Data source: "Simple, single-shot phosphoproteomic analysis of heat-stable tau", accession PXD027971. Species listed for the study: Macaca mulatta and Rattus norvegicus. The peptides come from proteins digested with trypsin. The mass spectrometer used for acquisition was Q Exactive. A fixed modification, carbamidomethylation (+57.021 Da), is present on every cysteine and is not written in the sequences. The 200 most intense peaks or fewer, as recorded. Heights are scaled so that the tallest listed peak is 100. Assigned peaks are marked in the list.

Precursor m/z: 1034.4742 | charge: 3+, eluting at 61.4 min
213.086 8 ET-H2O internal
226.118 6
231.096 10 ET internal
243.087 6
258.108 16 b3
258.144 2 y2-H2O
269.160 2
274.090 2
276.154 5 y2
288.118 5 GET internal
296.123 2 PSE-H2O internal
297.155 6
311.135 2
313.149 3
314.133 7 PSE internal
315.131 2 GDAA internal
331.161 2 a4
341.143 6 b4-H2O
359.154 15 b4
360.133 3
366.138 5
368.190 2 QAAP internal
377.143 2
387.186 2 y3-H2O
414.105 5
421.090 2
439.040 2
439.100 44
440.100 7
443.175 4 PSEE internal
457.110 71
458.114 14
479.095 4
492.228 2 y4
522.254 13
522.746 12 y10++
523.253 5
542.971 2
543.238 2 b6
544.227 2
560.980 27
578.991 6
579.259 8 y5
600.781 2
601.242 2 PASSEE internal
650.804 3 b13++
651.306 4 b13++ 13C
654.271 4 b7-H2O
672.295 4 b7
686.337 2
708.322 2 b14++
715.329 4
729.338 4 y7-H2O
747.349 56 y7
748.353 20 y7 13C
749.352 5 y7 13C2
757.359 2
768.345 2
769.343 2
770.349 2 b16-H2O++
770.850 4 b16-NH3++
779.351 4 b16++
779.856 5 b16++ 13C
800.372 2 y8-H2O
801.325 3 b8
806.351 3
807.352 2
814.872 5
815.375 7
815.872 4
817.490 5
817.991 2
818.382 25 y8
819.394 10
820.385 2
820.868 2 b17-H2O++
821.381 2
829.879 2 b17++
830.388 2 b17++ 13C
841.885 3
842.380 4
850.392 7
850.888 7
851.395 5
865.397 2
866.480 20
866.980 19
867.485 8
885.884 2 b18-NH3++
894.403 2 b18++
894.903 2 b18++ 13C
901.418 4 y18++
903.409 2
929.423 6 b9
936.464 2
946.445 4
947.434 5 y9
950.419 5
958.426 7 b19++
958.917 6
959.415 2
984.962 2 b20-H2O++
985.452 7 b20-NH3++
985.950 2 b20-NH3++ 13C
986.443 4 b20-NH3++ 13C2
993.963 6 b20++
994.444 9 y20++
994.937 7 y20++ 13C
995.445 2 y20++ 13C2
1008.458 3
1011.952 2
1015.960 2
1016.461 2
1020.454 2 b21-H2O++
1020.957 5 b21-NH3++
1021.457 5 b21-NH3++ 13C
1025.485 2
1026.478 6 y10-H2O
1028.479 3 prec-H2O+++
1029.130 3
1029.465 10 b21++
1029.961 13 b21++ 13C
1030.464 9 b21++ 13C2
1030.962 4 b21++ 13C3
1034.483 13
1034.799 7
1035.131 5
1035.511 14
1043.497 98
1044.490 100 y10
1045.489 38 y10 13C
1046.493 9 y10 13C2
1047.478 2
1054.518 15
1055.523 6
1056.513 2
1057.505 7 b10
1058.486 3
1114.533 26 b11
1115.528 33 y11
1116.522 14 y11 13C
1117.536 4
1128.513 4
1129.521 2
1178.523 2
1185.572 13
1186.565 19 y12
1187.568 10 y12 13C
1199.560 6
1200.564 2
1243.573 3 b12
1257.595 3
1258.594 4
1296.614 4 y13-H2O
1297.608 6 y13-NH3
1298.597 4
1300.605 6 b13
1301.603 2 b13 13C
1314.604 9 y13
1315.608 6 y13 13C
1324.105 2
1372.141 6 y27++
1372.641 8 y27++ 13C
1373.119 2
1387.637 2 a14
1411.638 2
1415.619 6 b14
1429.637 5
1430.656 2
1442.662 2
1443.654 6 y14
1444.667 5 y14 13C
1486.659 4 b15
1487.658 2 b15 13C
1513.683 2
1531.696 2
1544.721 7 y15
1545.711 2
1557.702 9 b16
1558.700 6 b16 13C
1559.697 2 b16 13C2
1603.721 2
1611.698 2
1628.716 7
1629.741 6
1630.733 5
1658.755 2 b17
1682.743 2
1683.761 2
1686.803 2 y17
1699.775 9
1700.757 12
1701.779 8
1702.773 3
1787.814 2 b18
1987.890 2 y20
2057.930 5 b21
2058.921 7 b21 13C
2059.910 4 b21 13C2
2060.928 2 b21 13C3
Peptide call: AGETPSEEKKGEGDAATEQAAPQ(deam)APASSEEK
Match confidence: highly likely
Modified residues: deamidation on Q23
Elemental formula: C126H201N35O56
Theoretical neutral mass: 3100.3956 Da
Precursor mass error: +1.7 ppm
Intensity explained: 53%
Bonds covered: 24 of 30
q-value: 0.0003
Neutral mass: 3100.401 Da
Order not fixed by the main ion series: A1-E3, P5-S6, P25-A26, S28-E29, E30-K31